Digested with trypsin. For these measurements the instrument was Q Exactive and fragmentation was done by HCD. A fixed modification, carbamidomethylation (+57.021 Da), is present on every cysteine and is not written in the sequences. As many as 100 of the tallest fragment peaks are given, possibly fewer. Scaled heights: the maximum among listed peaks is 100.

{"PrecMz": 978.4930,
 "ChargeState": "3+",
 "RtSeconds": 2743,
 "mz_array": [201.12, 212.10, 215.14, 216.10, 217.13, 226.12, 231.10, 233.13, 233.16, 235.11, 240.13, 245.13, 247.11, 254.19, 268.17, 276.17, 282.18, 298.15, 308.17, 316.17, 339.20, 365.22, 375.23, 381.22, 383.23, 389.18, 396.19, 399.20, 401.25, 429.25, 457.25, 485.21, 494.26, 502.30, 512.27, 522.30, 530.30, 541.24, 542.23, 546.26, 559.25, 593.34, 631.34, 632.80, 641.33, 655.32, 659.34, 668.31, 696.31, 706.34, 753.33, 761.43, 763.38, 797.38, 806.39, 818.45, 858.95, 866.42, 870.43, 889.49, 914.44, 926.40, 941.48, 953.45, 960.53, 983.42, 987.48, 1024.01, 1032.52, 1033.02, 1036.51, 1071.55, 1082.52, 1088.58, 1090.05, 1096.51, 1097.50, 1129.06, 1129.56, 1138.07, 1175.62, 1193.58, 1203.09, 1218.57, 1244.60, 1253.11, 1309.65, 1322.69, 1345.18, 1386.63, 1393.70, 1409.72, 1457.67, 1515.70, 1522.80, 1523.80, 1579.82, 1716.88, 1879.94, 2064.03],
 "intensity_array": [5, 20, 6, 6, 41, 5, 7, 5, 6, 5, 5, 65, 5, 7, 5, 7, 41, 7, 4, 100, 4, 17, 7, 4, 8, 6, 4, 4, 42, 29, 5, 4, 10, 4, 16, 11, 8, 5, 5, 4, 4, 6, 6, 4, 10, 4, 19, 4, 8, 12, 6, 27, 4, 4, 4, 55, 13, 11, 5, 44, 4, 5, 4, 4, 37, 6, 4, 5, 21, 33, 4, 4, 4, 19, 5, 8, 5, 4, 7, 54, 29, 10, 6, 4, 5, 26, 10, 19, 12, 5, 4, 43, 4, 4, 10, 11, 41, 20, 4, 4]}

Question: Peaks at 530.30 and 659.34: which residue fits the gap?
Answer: Delta = 129.04; match: glutamate (E) (residue mass 129.04).

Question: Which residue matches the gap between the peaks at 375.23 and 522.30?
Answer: The peaks are 147.07 apart, matching phenylalanine (F) with residue mass 147.07.

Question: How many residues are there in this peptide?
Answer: Its length is 28 residues.

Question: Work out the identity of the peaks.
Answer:
mz,ion
201.12,IS internal
212.10,PN internal
215.14,IT internal
216.10,SQ internal
217.13,a2
226.12,AGP internal
231.10,TE internal
235.11,SF internal
240.13,PAA internal
245.13,b2
276.17,y2
282.18,PAI internal
298.15,b3-18
308.17,HGI internal
316.17,b3
375.23,y3
381.22,y7^2
383.23,PAIT internal
396.19,PNPS internal
401.25,a4
429.25,b4
485.21,PSYH internal
502.30,a5
512.27,PAITE internal
522.30,y4
530.30,b5
542.23,PSYHG internal
559.25,PNPSY internal
593.34,y5
631.34,a6
641.33,b6-18
655.32,PSYHGI internal
659.34,b6
696.31,PNPSYH internal
706.34,b13^2
761.43,y7
797.38,b15-18^2
806.39,b15^2
818.45,y8
858.95,y17^2
870.43,b8
889.49,y9
914.44,b17-18^2
960.53,y10
987.48,b18^2
1024.01,y20-17^2
1032.52,y20^2
1033.02,y20^2 M+1
1036.51,b10-18
1071.55,y11-17
1088.58,y11
1129.06,y22-18^2
1129.56,y22-17^2
1138.07,y22^2
1175.62,y12
1193.58,y23-18^2
1244.60,y24-17^2
1253.11,y24^2
1309.65,y25^2
1322.69,y13
1345.18,y26^2
1393.70,y27^2
1409.72,y14
1522.80,y15
1523.80,y15 M+1
1579.82,y16
1716.88,y17
1879.94,y18
2064.03,y20

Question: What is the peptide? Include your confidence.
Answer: FPAITEPNPSYHGISFSQAAGPAAFVTR
P(correct): 99%

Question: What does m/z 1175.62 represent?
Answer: m/z 1175.62 is y12: the last 12 residues (SQAAGPAAFVTR), charge 1+.

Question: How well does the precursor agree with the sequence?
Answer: Since the calculated m/z is 978.4909, the error works out to +2.2 ppm.

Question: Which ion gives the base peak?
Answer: The ion b3 accounts for m/z 316.17: the first 3 residues (FPA), charge 1+.

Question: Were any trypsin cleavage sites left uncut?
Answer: No, none.